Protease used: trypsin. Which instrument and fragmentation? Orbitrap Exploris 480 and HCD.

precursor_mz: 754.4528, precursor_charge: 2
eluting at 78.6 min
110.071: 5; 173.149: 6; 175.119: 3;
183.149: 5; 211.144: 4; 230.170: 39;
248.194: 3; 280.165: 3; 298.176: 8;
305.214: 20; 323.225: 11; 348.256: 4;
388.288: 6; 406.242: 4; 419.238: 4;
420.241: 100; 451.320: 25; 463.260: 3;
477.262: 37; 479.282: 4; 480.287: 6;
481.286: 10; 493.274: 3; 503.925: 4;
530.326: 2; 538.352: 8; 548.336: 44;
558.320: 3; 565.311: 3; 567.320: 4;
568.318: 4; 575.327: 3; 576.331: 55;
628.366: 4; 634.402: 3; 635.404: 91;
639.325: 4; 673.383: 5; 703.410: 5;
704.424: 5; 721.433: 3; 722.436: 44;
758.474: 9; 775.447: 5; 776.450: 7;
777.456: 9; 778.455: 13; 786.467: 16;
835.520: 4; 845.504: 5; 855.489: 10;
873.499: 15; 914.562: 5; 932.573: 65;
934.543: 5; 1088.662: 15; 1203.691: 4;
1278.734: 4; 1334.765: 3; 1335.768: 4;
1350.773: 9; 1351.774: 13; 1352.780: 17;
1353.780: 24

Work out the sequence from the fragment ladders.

For the precursor at m/z 754.4528 in charge state 2+, the neutral mass is 1506.891 Da.

Starting from water plus a proton (19.018), the y series reads from the C-terminus:
y1 451.320: +432.302 = K(+304.21)
y2 538.352: +87.032 = S
y3 635.404: +97.052 = P
y4 722.436: +87.032 = S
y5 835.520: +113.084 = L/I
y6 932.573: +97.053 = P
y? 1088.662: +156.089 = a gap that could be R, or G + V
MH+ exceeds the last y ion by 419.24, corresponding to possibly D, after taking off the terminal +304.21

b ions in order from the N-terminus, measured from a proton (1.007):
b1 420.241: +419.234 = possibly D, after taking off the terminal +304.21
b2 477.262: +57.021 = G
b3 576.331: +99.069 = V
b4 673.383: +97.052 = P
b5 786.467: +113.084 = L/I
b6 873.499: +87.032 = S
The gap from the last b ion to the whole peptide (MH+, less water) is 616.39, which corresponds to an unassigned stretch

These singly charged ions give only part of the sequence: [gap 419.234]GVPLSPSK[TMTpro]. L stands for leucine or isoleucine, which have the same mass.

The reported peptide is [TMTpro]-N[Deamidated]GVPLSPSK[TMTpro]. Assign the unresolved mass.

[TMTpro]-N[Deamidated] accounts for the 419.234 gap (calc. 419.234).
Peptide mass: 1506.890 Da (calculated).

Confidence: 99%
What each peak is: y1 +K[TMTpro] at 451.320 | y2 +S at 538.352 | y3 +P at 635.404 | y4 +S at 722.436 | y5 +L at 835.520 | y6 +P at 932.573 | y8 +GV at 1088.662 | b1 +[TMTpro]-N[Deamidated] at 420.241 | b2 +G at 477.262 | b3 +V at 576.331 | b4 +P at 673.383 | b5 +L at 786.467 | b6 +S at 873.499 | y4-H2O at 704.424 | y6-H2O at 914.562 | b3-H2O at 558.320 | b6-H2O at 855.489 | a3 at 548.336 | a5 at 758.474 | a6 at 845.504 | internal PL-CO at 183.149 | internal PL at 211.144 | internal PLS-H2O at 280.165 | internal PLS at 298.176 | whole tag at 305.214